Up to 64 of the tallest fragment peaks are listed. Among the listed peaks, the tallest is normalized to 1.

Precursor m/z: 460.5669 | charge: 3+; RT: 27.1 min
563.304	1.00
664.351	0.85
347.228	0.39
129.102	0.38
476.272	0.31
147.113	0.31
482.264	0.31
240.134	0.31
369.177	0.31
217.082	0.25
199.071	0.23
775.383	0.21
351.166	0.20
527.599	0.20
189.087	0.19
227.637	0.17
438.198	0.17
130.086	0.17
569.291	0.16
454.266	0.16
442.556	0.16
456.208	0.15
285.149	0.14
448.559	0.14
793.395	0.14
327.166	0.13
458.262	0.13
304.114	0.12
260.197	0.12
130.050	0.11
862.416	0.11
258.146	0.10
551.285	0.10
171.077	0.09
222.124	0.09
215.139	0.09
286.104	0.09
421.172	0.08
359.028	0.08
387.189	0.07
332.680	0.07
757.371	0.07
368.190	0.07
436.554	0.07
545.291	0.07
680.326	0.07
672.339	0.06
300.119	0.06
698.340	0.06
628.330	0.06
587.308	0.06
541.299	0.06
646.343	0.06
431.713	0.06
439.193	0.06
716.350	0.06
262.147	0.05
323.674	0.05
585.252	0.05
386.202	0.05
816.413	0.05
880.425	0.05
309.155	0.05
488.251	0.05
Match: EKEISETSESLK (0.99)
Elemental formula: C57H98N14O25
Calculated mass: 1378.6828 Da
Error: -2.8 ppm
Intensity explained: 71%
Order not fixed by the main ion series: E1-K2
Peaks accounted for:
147.113,y1
260.197,y2
347.228,y3
476.272,y4
563.304,y5
664.351,y6
332.680,y6++
793.395,y7
880.425,y8
258.146,b2
387.189,b3
587.308,b5
716.350,b6
129.102,y1-H2O
130.086,y1-NH3
458.262,y4-H2O
545.291,y5-H2O
646.343,y6-H2O
323.674,y6-H2O++
775.383,y7-H2O
862.416,y8-H2O
431.713,y8-H2O++
488.251,y9-H2O++
240.134,b2-H2O
369.177,b3-H2O
482.264,b4-H2O
569.291,b5-H2O
285.149,b5-H2O++
698.340,b6-H2O
171.077,internal TS-H2O
189.087,internal TS
199.071,internal SE-H2O
217.082,internal SE
286.104,internal SES-H2O
304.114,internal SES

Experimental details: The sample derives from Homo sapiens. Cleavage enzyme: trypsin. Note that fragmentation was by HCD.